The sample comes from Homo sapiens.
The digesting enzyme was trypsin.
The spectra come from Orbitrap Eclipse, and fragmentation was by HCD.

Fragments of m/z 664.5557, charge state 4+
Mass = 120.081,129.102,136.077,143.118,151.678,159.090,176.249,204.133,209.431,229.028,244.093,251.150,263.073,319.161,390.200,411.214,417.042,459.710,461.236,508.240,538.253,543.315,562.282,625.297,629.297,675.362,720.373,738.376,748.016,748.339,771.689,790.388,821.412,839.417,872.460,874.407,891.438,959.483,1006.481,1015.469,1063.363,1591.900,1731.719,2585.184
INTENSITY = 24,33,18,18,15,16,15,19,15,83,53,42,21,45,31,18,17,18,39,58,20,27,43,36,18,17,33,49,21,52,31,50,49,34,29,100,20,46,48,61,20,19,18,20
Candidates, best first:
  GDAVAGWGGHPALGC[Carbamidomethyl]PHPPEDDSSLR: fairly confident
Modifications: carbamidomethylation on C15
Chemical formula: C113H167N35O38S
Mass error: +0.2 ppm
Share of listed intensity explained: 27%
Bonds covered: 7 of 25
From protein: Serine/threonine-protein kinase LMTK3 (LMTK3, Q96Q04)
Species: Homo sapiens
Order taken from the database: G1-A3, G6-H10, P11-C15, P16-H17, P19-R26
Labelled peaks:
y16²⁺ 874.407
y9 1015.469
y9²⁺ 508.240
b3 244.093
y11²⁺ 625.297
y22³⁺ 771.689
y21³⁺ 748.016
y8²⁺ 459.710
Imm-W 159.090